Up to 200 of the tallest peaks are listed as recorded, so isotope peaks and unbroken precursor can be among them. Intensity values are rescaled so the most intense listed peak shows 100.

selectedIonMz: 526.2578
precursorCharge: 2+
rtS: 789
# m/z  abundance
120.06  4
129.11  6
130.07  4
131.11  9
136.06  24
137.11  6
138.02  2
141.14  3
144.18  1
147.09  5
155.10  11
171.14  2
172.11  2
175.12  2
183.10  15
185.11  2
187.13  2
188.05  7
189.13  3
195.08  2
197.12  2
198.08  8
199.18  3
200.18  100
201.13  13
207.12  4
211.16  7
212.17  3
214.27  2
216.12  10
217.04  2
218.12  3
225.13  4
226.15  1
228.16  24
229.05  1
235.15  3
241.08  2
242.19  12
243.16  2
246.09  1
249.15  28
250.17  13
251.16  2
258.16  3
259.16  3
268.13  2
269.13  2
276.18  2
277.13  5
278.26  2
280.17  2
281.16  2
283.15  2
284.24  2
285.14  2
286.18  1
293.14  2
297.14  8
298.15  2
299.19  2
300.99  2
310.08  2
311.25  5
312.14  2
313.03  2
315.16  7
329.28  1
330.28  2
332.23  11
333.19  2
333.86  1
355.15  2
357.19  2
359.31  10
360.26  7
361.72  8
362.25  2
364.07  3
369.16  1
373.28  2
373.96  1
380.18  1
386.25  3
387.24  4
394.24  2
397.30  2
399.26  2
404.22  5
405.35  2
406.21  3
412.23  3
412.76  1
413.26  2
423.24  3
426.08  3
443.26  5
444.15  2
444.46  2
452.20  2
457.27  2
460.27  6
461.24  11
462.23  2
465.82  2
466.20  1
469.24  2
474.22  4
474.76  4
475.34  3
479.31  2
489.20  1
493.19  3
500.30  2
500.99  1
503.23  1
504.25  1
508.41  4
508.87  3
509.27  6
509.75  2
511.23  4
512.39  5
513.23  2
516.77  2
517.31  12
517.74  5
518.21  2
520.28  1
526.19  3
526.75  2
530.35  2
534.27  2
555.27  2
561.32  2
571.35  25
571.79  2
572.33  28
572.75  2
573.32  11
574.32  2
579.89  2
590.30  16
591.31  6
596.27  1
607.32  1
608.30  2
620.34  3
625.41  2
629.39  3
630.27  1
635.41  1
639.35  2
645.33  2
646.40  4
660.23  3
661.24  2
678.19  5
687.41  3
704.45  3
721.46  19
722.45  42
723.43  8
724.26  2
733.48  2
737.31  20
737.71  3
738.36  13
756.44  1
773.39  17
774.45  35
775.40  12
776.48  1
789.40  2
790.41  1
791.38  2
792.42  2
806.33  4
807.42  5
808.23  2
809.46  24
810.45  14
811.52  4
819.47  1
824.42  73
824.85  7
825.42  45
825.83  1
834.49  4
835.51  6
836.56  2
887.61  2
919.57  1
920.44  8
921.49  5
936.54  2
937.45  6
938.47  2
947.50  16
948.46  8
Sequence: NLSFEENAK
Certainty: firm, 99%
Chemical formula: C45H70N12O17; Monoisotopic mass: 1050.4982 Da; Bonds covered: 8 of 8; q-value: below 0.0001; Observed mass: 1050.501 Da; Residues whose order the peaks leave open: none
Matched peaks: y1 147.09, y2 218.12, y3 332.23, y4 461.24, y5 590.30, y6 737.31, y7 824.42, y8 937.45, b2 228.16, y1-18 129.11, y4-18 443.26, y5-18 572.33, y7-17 807.42, y8-17 920.44, b2-17 211.16, b3-18 297.14, a2 200.18, prec-18^2 517.31, Imm-F 120.06, y4-18 M+1 444.15, y7-17 M+1 808.23, y8-17 M+1 921.49, y8 M+1 938.47

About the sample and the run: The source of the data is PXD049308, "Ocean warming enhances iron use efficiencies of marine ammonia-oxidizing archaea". Derived from Nitrosopumilus maritimus SCM1. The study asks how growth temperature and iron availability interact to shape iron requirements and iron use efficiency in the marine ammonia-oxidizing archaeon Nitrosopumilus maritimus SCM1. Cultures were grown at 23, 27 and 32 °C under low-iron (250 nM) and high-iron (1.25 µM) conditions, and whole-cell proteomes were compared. Peptides were generated by digestion with trypsin. Measurements were performed with Orbitrap Fusion as the instrument. Fragment m/z values are accurate only to about 0.5.